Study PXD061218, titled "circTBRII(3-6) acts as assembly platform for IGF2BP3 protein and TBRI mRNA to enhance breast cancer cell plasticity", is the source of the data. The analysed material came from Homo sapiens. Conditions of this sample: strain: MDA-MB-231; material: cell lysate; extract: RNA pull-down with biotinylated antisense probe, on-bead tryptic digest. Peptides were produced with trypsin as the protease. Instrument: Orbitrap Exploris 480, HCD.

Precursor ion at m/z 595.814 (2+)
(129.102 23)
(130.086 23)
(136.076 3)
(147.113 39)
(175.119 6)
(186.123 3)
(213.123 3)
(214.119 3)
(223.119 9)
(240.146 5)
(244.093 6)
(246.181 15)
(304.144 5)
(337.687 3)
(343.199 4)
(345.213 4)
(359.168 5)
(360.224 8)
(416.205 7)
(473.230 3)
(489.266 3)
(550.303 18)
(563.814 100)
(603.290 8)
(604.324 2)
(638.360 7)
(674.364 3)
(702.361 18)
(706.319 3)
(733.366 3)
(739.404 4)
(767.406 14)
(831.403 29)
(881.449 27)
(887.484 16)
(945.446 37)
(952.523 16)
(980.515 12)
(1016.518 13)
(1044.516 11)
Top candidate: M(ox)RPTTVENVK
Estimated probability: 99%
Mods: oxidation on M1; Chemical formula: C49H87N15O17S; Monoisotopic mass: 1189.6125 Da; Matched intensity: 85%; Bond coverage: 6 of 9; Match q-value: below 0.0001; From protein: Bifunctional 3'-5' exonuclease/ATP-dependent helicase WRN (WRN, Q14191); Location: 1190-1199; Stretches of unproven order: M1-R2, P3-T5
Interpreted peaks: {"y1": 147.113, "y2": 246.181, "y3": 360.224, "y4": 489.266, "y8": 887.484, "b2": 304.144, "b5": 603.290, "b6": 702.361, "b7": 831.403, "b7^2+": 416.205, "b8": 945.446, "b8^2+": 473.230, "b9": 1044.516, "y1-18": 129.102, "y1-17": 130.086, "y3-17": 343.199, "b2-64": 240.146, "b6-64": 638.360, "b7-64": 767.406, "b8-64": 881.449, "b9-64": 980.515, "a6": 674.364, "a9": 1016.518, "p-64^2+": 563.814, "internal NV-28": 186.123, "internal NV": 214.119, "internal EN": 244.093}